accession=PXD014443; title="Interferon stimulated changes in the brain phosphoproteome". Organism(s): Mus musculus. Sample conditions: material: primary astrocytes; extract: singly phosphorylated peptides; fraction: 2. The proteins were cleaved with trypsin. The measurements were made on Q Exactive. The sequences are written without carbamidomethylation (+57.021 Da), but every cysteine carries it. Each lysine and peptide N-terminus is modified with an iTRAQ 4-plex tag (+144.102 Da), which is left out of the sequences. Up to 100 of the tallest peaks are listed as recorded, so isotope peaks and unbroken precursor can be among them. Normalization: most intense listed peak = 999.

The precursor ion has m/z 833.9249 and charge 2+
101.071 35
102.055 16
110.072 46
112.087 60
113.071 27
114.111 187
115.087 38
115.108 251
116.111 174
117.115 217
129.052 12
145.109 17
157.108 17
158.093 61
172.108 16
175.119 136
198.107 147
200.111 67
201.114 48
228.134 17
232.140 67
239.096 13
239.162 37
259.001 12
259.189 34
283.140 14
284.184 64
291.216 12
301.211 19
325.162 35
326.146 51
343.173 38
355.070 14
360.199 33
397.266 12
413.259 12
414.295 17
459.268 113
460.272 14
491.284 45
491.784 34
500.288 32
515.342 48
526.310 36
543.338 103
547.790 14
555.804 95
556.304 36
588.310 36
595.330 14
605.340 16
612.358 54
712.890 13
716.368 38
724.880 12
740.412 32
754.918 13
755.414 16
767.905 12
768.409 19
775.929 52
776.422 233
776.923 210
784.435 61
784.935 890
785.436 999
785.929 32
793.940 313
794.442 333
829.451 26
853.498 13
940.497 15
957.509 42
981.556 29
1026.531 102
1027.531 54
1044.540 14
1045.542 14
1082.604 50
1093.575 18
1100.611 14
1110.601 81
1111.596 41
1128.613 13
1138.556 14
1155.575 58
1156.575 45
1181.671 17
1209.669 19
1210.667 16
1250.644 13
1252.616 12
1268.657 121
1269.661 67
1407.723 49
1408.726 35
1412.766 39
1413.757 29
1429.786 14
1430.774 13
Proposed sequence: RLES[Phospho]QLQEVQGR (0.99)
Modified residues: phosphorylation on S4
Calculated mass: 1665.8321 Da
Precursor error: +1.9 ppm
Explained intensity: 66%
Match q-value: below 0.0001
Observed mass: 1665.835 Da
Order not fixed by the main ion series: none
Assigned peaks:
| m/z | ion |
|---|---|
| 101.071 | immonium Q |
| 102.055 | immonium E |
| 112.087 | immonium R-NH3 |
| 114.111 | reporter |
| 115.108 | reporter |
| 116.111 | reporter |
| 117.115 | reporter |
| 145.109 | intact tag |
| 157.108 | y1-H2O |
| 158.093 | y1-NH3 |
| 175.119 | y1 |
| 228.134 | int(VQ) |
| 232.140 | y2 |
| 301.211 | b1 |
| 343.173 | y3-NH3 |
| 360.199 | y3 |
| 397.266 | b2-NH3 |
| 414.295 | b2 |
| 459.268 | y4 |
| 460.272 | y4 iso1 |
| 491.284 | b7-H3PO4++ |
| 491.784 | b7-H3PO4++ iso1 |
| 515.342 | a3 |
| 526.310 | b3-NH3 |
| 543.338 | b3 |
| 555.804 | b8-H3PO4++ |
| 556.304 | b8-H3PO4++ iso1 |
| 588.310 | y5 |
| 605.340 | b9-H3PO4++ |
| 612.358 | b4-H3PO4 |
| 716.368 | y6 |
| 740.412 | b5-H3PO4 |
| 784.935 | precursor-H3PO4++ |
| 785.436 | precursor-H3PO4++ iso1 |
| 829.451 | y7 |
| 853.498 | b6-H3PO4 |
| 957.509 | y8 |
| 981.556 | b7-H3PO4 |
| 1026.531 | y9-H3PO4 |
| 1027.531 | y9-H3PO4 iso1 |
| 1110.601 | b8-H3PO4 |
| 1111.596 | b8-H3PO4 iso1 |
| 1155.575 | y10-H3PO4 |
| 1156.575 | y10-H3PO4 iso1 |
| 1209.669 | b9-H3PO4 |
| 1210.667 | b9-H3PO4 iso1 |
| 1268.657 | y11-H3PO4 |
| 1269.661 | y11-H3PO4 iso1 |